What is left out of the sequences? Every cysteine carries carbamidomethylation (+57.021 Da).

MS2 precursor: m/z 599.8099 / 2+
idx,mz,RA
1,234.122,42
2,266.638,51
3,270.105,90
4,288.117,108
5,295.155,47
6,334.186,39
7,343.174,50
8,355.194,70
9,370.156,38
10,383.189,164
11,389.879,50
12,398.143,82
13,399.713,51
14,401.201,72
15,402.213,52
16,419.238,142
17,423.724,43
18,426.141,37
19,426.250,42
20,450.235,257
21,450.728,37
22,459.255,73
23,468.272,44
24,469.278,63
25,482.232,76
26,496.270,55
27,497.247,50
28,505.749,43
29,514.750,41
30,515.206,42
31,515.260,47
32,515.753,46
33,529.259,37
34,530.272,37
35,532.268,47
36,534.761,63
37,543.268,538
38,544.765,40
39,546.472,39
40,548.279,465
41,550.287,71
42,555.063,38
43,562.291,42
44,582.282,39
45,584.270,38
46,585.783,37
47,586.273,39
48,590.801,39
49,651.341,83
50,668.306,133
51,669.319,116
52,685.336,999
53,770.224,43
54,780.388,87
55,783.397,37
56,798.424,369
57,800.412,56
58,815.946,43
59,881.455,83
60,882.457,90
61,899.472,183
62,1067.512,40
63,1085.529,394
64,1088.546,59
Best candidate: IGETLHEMLR [0.99]
Modifications: none | Share of listed intensity explained: 73% | Bond coverage: 7 of 9
Annotated peaks: 685.336 y(5), 543.268 y(9)++, 548.279 y(4), 1085.529 y(9), 798.424 y(6), 450.235 y(7)++, 899.472 y(7), 383.189 b(4)-H2O, 419.238 y(3), 668.306 y(5)-NH3, 288.117 internal GET, 882.457 y(7)-NH3, 270.105 internal GET-H2O, 780.388 b(7), 651.341 b(6), 881.455 y(7)-H2O, 398.143 internal HEM, 401.201 b(4), 534.761 y(9)-NH3++, 496.270 b(5)-H2O, 402.213 y(3)-NH3, 399.713 y(6)++, 343.174 y(5)++, 505.749 y(8)-H2O++, 514.750 y(8)++, 1067.512 y(9)-H2O, 590.801 precursor-H2O++, 530.272 y(4)-H2O

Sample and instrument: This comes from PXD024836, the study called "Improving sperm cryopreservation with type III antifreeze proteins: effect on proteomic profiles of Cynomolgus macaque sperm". The digest was prepared with trypsin. The instrument in this experiment was timsTOF Pro.